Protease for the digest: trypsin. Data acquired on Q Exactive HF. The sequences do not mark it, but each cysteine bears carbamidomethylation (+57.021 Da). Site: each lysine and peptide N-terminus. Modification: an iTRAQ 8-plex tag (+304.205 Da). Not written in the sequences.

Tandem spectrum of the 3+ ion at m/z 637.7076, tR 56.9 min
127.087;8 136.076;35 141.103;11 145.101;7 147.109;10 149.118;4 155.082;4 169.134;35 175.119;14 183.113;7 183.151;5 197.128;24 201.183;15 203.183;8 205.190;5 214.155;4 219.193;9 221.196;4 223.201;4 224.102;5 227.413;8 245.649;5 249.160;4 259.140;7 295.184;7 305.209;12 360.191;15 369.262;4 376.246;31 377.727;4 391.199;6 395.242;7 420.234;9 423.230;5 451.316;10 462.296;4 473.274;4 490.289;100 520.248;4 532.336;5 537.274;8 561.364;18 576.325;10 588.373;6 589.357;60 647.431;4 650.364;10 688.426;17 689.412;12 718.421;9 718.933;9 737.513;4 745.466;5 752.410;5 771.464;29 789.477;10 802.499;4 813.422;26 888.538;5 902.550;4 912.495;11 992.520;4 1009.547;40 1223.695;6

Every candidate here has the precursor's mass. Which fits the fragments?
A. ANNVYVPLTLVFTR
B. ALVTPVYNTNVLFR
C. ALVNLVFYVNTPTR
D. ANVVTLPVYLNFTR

D

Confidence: fairly high
Labelled peaks: [(175.12, "y1"), (423.23, "y3"), (537.27, "y4"), (650.36, "y5"), (813.42, "y6"), (912.50, "y7"), (1009.55, "y8"), (1223.70, "y10"), (376.25, "b1"), (490.29, "b2"), (589.36, "b3"), (688.43, "b4"), (789.48, "b5"), (902.55, "b6"), (259.14, "y2-17"), (520.25, "y4-17"), (992.52, "y8-17"), (473.27, "b2-17"), (771.46, "b5-18"), (462.30, "a2"), (561.36, "a3"), (169.13, "int PV-28"), (197.13, "int PV"), (360.19, "int PVY"), (136.08, "Y immonium"), (305.21, "tag ion")]